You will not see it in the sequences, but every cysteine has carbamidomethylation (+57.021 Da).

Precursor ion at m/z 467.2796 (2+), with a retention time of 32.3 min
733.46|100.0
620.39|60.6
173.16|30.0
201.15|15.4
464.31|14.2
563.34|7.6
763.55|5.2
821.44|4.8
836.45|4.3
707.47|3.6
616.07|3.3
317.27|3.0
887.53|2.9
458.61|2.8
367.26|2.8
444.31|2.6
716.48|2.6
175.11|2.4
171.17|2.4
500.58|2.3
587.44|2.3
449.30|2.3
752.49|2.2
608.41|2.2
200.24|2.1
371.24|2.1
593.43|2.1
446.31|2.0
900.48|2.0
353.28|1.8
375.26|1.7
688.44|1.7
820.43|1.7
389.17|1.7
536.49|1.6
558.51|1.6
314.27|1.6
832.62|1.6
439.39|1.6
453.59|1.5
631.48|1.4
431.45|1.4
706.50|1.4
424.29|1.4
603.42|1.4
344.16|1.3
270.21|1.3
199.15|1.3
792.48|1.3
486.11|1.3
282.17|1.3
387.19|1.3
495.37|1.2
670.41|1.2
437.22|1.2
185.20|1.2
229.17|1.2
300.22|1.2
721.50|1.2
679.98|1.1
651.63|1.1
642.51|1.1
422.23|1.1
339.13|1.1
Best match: TVIGVFAAR
Assignment confidence: high
PTMs: none
Elemental formula: C43H72N12O11
Calculated mass: 932.5444 Da
Precursor error: +0.3 ppm
Neutral mass: 932.545 Da
Order not fixed by the main ion series: T1-V2
Fragment assignments: a2 = 173.16 | y1 = 175.11 | b2 = 201.15 | y3 = 317.27 | y7^2 = 367.26 | b4 = 371.24 | y4 = 464.31 | y5 = 563.34 | y6 = 620.39 | y7-17 = 716.48 | y7 = 733.46

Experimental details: The sample: run type: fraction series; organism: Candidatus Nanohaloarchaeum antarcticus with Halorubrum lacusprofundi (enrichment co-culture); material: cells (whole cell protein extract); extract: SDS-PAGE gel slice, in-gel trypsin digest; fraction: gel slice 95-175 kDa. Enzyme used for proteolysis: trypsin. For these measurements the instrument was Orbitrap Fusion Lumos. The fragment scans are low resolution (about ±0.5 m/z).